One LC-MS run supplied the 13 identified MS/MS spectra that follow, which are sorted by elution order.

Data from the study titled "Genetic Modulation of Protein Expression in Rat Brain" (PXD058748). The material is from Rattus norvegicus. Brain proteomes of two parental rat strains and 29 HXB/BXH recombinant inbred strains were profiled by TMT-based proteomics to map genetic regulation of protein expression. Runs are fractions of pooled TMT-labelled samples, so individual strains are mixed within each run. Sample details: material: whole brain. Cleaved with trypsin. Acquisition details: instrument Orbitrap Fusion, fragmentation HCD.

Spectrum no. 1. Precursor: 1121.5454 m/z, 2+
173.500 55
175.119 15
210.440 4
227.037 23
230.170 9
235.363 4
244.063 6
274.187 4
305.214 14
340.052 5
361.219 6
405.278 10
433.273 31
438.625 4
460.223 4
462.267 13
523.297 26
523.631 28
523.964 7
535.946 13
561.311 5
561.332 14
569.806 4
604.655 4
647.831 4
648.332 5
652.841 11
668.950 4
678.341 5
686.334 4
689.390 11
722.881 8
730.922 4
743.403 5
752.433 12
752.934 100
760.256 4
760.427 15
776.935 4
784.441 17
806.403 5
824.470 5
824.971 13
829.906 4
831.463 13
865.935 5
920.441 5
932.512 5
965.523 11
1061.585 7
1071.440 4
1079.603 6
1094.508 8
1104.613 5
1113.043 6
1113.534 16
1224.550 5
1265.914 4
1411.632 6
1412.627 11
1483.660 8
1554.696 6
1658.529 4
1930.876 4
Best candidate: (tmtpro)-QQQAATSESSNQSETSVR (confidence 99%)
PTMs: a TMTpro tag on the N-terminus; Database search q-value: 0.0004
Peak assignments: y1 175.119, y2 274.187, y3 361.219, y4 462.267, y6 678.341, y7 806.403, y8 920.441, y10 1094.508, y13 1411.632, b1 433.273, b2 561.332, b3 689.390, b4 760.427, b5 831.463, b6 932.512, b4-NH3 743.403, a1 405.278, precursor-NH3^2 1113.043, intact tag 305.214

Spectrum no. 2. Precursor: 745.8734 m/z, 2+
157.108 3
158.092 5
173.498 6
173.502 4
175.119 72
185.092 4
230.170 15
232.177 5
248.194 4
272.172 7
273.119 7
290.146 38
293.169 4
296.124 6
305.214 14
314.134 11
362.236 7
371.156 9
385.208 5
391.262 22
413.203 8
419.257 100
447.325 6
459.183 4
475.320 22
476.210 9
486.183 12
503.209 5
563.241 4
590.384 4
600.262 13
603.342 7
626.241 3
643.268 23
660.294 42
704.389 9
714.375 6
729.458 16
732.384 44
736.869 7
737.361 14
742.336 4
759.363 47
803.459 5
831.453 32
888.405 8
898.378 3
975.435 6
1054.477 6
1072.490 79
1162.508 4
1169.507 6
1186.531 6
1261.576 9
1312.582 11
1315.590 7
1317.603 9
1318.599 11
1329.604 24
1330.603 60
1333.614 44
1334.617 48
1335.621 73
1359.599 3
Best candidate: (tmtpro)-NPSEVPSGEDR (confidence 99%)
PTMs: a TMTpro tag on the N-terminus; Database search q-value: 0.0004; Protein: Reticulon-3 (Rtn3, Q6RJR6); Position in protein: 167-177
Peak assignments: y1 175.119, y2 290.146, y4 476.210, y5 563.241, y6 660.294, y7 759.363, y8 888.405, y9 975.435, y10 1072.490, b1 419.257, b3 603.342, b4 732.384, b5 831.453, y1-H2O 157.108, y1-NH3 158.092, y2-NH3 273.119, y4-NH3 459.183, y6-NH3 643.268, y7-NH3 742.336, y10-H2O 1054.477, b4-H2O 714.375, a1 391.262, a4 704.389, a5 803.459, precursor-H2O^2 736.869, precursor-NH3^2 737.361, PS internal 185.092, PSE-H2O internal 296.124, PSE internal 314.134, PSGE internal 371.156, PSEV internal 413.203, PSGED internal 486.183, intact tag 305.214

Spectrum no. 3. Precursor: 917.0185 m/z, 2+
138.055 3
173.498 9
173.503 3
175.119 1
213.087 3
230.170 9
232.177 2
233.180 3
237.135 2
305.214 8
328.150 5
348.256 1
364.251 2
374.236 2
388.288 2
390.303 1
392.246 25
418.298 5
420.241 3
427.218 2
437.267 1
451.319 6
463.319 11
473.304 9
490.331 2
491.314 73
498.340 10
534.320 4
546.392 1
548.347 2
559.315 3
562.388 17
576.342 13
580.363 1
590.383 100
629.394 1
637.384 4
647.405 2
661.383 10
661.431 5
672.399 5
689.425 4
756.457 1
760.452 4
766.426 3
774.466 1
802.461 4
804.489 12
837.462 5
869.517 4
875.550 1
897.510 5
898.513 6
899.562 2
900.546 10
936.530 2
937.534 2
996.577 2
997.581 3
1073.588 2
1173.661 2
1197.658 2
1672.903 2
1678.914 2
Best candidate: (tmtpro)-LQDVHVAEGEK(tmtpro) (confidence 90%)
PTMs: a TMTpro tag on the N-terminus and a TMTpro tag on K11; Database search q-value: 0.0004; Protein: Myosin light chain kinase, smooth muscle (Mylk, D3ZFU9); Position in protein: 1147-1157
Peak assignments: y1 451.319, y2 580.363, y3 637.384, y4 766.426, y5 837.462, y6 936.530, y7 1073.588, b1 418.298, b3 661.383, b4 760.452, b5 897.510, b6 996.577, a1 390.303, a5 869.517, intact tag 305.214, y6 iso1 937.534

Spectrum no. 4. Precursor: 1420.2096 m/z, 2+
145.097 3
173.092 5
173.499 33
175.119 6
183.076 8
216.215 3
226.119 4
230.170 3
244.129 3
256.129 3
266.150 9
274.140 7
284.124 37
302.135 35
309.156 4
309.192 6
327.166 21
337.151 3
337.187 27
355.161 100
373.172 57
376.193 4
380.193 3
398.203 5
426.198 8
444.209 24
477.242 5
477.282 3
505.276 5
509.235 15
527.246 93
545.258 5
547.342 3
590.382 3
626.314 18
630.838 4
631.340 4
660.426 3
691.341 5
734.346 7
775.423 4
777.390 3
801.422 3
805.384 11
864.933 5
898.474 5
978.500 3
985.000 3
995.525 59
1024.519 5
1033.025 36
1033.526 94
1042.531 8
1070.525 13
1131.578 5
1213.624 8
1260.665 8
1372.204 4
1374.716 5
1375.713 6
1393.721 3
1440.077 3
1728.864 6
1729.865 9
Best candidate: (ac)-MSATAATVPPAAPAGEGGPPAPPPNLTSNR (confidence 90%)
PTMs: acetylation on the N-terminus; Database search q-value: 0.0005; Protein: Vesicle-associated membrane protein 2 (Vamp2, P63045); Position in protein: 1-30
Peak assignments: y1 175.119, y3 376.193, y4 477.242, y7 801.422, y8 898.474, y9 995.525, y12 1260.665, y14 1374.716, y18 1728.864, y18^2 864.933, y22^2 1033.025, y9-NH3 978.500, y22-NH3^2 1024.519, y14 iso1 1375.713, y18 iso1 1729.865

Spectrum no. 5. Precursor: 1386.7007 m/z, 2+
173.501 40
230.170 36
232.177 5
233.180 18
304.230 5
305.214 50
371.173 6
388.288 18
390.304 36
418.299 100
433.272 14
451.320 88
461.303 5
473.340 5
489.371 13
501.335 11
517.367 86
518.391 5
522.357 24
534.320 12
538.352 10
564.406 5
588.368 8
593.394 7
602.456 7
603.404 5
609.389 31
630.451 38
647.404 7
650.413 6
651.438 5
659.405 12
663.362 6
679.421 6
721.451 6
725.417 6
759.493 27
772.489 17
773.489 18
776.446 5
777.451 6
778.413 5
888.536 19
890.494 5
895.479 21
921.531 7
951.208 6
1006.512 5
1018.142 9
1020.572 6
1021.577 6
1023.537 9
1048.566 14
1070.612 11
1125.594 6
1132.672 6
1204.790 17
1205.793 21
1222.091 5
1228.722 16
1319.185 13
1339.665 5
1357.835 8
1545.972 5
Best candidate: (tmtpro)-LVIEEC(cam)PLTC(cam)ETQGNDSAK(tmtpro) (confidence 99%)
PTMs: a TMTpro tag on the N-terminus, carbamidomethylation on C6, carbamidomethylation on C10 and a TMTpro tag on K19; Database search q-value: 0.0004
Peak assignments: y1 451.320, y2 522.357, y3 609.389, y6 895.479, y7 1023.537, b1 418.299, b2 517.367, b3 630.451, b4 759.493, b5 888.536, b6 1048.566, y7-NH3 1006.512, a1 390.304, a2 489.371, a3 602.456, a6 1020.572, C(cam)PL internal 371.173, intact tag 305.214, a6 iso1 1021.577

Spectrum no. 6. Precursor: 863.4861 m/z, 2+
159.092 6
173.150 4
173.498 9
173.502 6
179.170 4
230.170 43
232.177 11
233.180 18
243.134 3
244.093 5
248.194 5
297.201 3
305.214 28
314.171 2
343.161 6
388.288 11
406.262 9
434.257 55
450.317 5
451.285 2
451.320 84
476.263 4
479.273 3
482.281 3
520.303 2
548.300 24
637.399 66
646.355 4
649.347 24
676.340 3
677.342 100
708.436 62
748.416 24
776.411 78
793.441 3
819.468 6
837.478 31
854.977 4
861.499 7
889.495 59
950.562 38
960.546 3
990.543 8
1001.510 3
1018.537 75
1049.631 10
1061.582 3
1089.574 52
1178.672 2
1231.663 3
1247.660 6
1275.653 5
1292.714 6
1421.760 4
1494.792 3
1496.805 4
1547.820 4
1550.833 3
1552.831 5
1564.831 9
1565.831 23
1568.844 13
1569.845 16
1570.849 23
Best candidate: (tmtpro)-ENEVLEAWK(tmtpro) (confidence 99%)
PTMs: a TMTpro tag on the N-terminus and a TMTpro tag on K9; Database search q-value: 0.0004
Peak assignments: y1 451.320, y2 637.399, y3 708.436, y4 837.478, y5 950.562, y6 1049.631, y7 1178.672, y8 1292.714, b1 434.257, b2 548.300, b3 677.342, b4 776.411, b5 889.495, b6 1018.537, b7 1089.574, b8 1275.653, y4-H2O 819.468, b6-NH3 1001.510, a1 406.262, a2 520.303, a3 649.347, a4 748.416, a5 861.499, a6 990.543, a7 1061.582, a8 1247.660, precursor-NH3^2 854.977, LE internal 243.134, NE internal 244.093, LEA internal 314.171, NEV internal 343.161, W immonium 159.092, intact tag 305.214

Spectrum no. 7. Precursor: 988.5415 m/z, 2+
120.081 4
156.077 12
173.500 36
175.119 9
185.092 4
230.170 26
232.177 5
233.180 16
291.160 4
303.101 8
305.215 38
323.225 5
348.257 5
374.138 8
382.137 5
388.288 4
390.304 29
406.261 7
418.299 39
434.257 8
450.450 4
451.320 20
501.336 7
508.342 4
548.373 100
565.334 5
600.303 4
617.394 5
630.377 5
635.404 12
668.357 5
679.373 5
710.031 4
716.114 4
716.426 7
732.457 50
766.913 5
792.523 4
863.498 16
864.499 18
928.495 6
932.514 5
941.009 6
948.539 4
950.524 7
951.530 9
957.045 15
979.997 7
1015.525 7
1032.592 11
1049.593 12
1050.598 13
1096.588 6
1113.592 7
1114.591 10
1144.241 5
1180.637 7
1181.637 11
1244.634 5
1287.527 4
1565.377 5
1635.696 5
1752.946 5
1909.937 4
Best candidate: (tmtpro)-IM(ox)NTFSVMPSPK(tmtpro) (confidence 99%)
PTMs: a TMTpro tag on the N-terminus, oxidation on M2 and a TMTpro tag on K12; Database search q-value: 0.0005
Peak assignments: y1 451.320, y2 548.373, y3 635.404, y4 732.457, y5 863.498, y7 1049.593, b1 418.299, b2 565.334, b3 679.373, b7 1113.592, b8 1244.634, y3-H2O 617.394, b2-CH4SO 501.336, b4-CH4SO 716.426, b6-CH4SO 950.524, b8-CH4SO 1180.637, a1 390.304, PS internal 185.092, F immonium 120.081, intact tag 305.215, y5 iso1 864.499, b6-CH4SO iso1 951.530, y7 iso1 1050.598

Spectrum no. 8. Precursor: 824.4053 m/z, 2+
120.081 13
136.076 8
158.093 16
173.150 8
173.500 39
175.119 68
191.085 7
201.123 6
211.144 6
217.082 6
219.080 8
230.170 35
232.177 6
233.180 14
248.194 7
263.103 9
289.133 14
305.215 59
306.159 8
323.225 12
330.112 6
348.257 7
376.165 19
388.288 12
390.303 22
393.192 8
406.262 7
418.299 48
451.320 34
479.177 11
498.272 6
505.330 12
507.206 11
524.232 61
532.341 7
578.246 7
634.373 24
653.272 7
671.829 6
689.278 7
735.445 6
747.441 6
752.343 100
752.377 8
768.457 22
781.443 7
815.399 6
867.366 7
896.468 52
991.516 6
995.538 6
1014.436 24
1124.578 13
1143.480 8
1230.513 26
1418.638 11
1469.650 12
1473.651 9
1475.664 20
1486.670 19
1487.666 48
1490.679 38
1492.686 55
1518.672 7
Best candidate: (tmtpro)-LSEFDVEMSMR (confidence 99%)
PTMs: a TMTpro tag on the N-terminus; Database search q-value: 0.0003; Protein: Thimet oligopeptidase (Thop1, P24155); Position in protein: 105-115
Peak assignments: y1 175.119, y2 306.159, y3 393.192, y4 524.232, y5 653.272, y6 752.343, y7 867.366, y8 1014.436, y9 1143.480, y10 1230.513, b1 418.299, b2 505.330, b3 634.373, b4 781.443, b5 896.468, b6 995.538, b7 1124.578, y1-NH3 158.093, y2-NH3 289.133, y3-NH3 376.165, y4-NH3 507.206, a1 390.303, precursor-H2O^2 815.399, MS-CO internal 191.085, SE internal 217.082, MS internal 219.080, FD internal 263.103, SEFD internal 479.177, F immonium 120.081, intact tag 305.215

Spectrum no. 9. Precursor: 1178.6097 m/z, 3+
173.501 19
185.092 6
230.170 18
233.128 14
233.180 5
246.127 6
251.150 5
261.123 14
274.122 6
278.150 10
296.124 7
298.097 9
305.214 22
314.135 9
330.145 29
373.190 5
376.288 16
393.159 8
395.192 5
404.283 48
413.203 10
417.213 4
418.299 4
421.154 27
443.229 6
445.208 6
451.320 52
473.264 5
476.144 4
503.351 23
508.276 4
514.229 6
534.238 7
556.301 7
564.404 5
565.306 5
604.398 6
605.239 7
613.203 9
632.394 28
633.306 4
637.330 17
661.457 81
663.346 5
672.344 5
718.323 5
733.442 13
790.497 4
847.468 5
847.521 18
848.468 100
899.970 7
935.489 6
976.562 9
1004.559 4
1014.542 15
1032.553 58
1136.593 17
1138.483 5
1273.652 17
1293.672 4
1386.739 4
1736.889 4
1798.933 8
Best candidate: (tmtpro)-VVETDPSPYC(cam)IVAPDTVIHC(cam)EGEPIK(tmtpro) (confidence 99%)
PTMs: a TMTpro tag on the N-terminus, carbamidomethylation on C10, carbamidomethylation on C20 and a TMTpro tag on K26; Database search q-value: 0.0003; Protein: Transitional endoplasmic reticulum ATPase (Vcp, P46462); Position in protein: 165-190
Peak assignments: y1 451.320, y2 564.404, y3 661.457, y4 790.497, y5 847.521, y6 976.562, y7 1136.593, y8 1273.652, y8^2 637.330, y9 1386.739, y13 1798.933, y13^2 899.970, y14^2 935.489, b1 404.283, b2 503.351, b3 632.394, b4 733.442, b5 848.468, b7 1032.553, b7-H2O 1014.542, a1 376.288, a3 604.398, a7 1004.559, PS internal 185.092, PY-CO internal 233.128, C(cam)I-CO internal 246.127, IH internal 251.150, PY internal 261.123, C(cam)I internal 274.122, TDP-H2O internal 296.124, HC(cam) internal 298.097, TDP internal 314.135, C(cam)IV internal 373.190, PDTV internal 413.203, PYC(cam) internal 421.154, PSPY internal 445.208, C(cam)EGE internal 476.144, PYC(cam)I internal 534.238, PSPYC(cam) internal 605.239, PYC(cam)IV internal 633.306, PDTVIH internal 663.346, PSPYC(cam)I internal 718.323, intact tag 305.214

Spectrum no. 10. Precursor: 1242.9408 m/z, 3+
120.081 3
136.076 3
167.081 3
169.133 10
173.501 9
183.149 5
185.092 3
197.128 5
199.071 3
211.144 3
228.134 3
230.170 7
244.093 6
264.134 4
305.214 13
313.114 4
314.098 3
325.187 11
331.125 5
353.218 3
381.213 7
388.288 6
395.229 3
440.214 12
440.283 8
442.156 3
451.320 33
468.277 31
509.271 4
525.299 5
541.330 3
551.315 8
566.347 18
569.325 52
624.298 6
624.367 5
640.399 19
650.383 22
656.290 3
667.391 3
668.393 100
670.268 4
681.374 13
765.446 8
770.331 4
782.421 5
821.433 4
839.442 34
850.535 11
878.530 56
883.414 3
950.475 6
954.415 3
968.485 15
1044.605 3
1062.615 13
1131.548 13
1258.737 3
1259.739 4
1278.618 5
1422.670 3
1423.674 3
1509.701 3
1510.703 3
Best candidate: (tmtpro)-YTVPLPSPVQDSENLSGESGSFYEGTDDK(tmtpro) (confidence 99%)
PTMs: a TMTpro tag on the N-terminus and a TMTpro tag on K29; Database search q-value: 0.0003; Protein: Microtubule-associated protein 2 (Map2, P15146); Position in protein: 878-906
Peak assignments: y1 451.320, y2 566.347, y3 681.374, y4 782.421, y5 839.442, y6 968.485, y7 1131.548, y8 1278.618, y10 1422.670, y11 1509.701, b1 468.277, b2 569.325, b3 668.393, b4 765.446, b5 878.530, b7 1062.615, b9 1258.737, y5-H2O 821.433, y6-H2O 950.475, b2-H2O 551.315, b3-H2O 650.383, b7-H2O 1044.605, a1 440.283, a2 541.330, a3 640.399, a5 850.535, PS-H2O internal 167.081, VP-CO internal 169.133, PL-CO internal 183.149, PS internal 185.092, VP internal 197.128, PL internal 211.144, VQ internal 228.134, QD internal 244.093, QDS-H2O internal 313.114, PVQ internal 325.187, QDS internal 331.125, PSPV internal 381.213, PLPS internal 395.229, PVQD internal 440.214, PSPVQ internal 509.271, PSPVQD internal 624.298, PVQDSE internal 656.290, F immonium 120.081, Y immonium 136.076, intact tag 305.214, b9 iso1 1259.739, y10 iso1 1423.674, y11 iso1 1510.703

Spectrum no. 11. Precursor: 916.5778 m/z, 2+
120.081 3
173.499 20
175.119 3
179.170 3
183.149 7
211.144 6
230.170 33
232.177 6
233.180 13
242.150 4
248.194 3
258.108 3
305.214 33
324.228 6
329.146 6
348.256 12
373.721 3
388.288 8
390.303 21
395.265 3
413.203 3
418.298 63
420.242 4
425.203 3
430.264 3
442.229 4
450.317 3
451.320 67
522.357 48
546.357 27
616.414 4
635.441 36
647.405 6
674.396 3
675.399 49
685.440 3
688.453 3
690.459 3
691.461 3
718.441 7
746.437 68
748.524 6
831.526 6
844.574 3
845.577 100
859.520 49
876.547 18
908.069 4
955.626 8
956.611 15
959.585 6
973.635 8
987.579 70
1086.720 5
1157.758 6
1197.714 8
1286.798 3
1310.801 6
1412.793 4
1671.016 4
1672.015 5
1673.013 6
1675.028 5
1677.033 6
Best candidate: (tmtpro)-LQEALQPILAK(tmtpro) (confidence 99%)
PTMs: a TMTpro tag on the N-terminus and a TMTpro tag on K11; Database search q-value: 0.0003; Protein: Regulator of G-protein signaling 14 (Rgs14, O08773); Position in protein: 395-405
Peak assignments: y1 451.320, y2 522.357, y3 635.441, y4 748.524, y5 845.577, y6 973.635, y7 1086.720, y8 1157.758, y9 1286.798, b1 418.298, b2 546.357, b3 675.399, b4 746.437, b5 859.520, b6 987.579, b8 1197.714, b9 1310.801, y6-NH3 956.611, a1 390.303, a3 647.405, a4 718.441, a5 831.526, a6 959.585, precursor-NH3^2 908.069, PI-CO internal 183.149, PI internal 211.144, LQ internal 242.150, QE internal 258.108, PIL internal 324.228, QEA internal 329.146, PILA internal 395.265, QEAL internal 442.229, intact tag 305.214

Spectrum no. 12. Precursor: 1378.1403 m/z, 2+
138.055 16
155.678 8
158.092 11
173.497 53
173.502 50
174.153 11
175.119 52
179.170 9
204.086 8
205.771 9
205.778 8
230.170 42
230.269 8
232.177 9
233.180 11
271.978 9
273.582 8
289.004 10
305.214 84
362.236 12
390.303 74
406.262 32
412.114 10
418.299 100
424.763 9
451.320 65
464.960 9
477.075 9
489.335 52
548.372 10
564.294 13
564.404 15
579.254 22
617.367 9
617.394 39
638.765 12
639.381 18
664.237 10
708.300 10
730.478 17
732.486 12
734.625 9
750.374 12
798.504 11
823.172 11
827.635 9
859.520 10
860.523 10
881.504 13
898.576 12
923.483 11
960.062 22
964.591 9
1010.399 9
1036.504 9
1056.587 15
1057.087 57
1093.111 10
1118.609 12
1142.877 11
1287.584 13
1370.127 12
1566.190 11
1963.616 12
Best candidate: (tmtpro)-IAQLEEELEEEQGNMEAMSDR (confidence 90%)
PTMs: a TMTpro tag on the N-terminus; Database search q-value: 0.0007; Protein: Myosin-11 (Fragments) (Myh11, Q63862); Position in protein: 1093-1113
Peak assignments: y1 175.119, y5 579.254, y6 708.300, y9 1010.399, b1 418.299, b2 489.335, b3 617.394, b4 730.478, b5 859.520, y1-NH3 158.092, a1 390.303, intact tag 305.214, b5 iso1 860.523

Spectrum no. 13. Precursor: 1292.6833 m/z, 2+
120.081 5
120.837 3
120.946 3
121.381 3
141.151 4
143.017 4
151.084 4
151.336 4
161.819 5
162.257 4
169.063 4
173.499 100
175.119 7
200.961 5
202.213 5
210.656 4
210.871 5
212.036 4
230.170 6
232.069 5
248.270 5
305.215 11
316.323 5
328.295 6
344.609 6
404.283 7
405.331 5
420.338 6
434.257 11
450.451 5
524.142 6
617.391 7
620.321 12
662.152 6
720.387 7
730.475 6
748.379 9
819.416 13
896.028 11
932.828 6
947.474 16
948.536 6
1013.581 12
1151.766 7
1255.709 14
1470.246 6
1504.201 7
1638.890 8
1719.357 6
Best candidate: (tmtpro)-EGEQAQPLGDLEPEAMLAILR (confidence 90%)
PTMs: a TMTpro tag on the N-terminus; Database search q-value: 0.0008; Protein: Integrator complex assembly factor BRAT1 (Brat1, D3ZSM9); Position in protein: 752-772
Peak assignments: y1 175.119, y9 1013.581, y11 1255.709, b1 434.257, b3 620.321, b4 748.379, b5 819.416, b6 947.474, a4 720.387, intact tag 305.215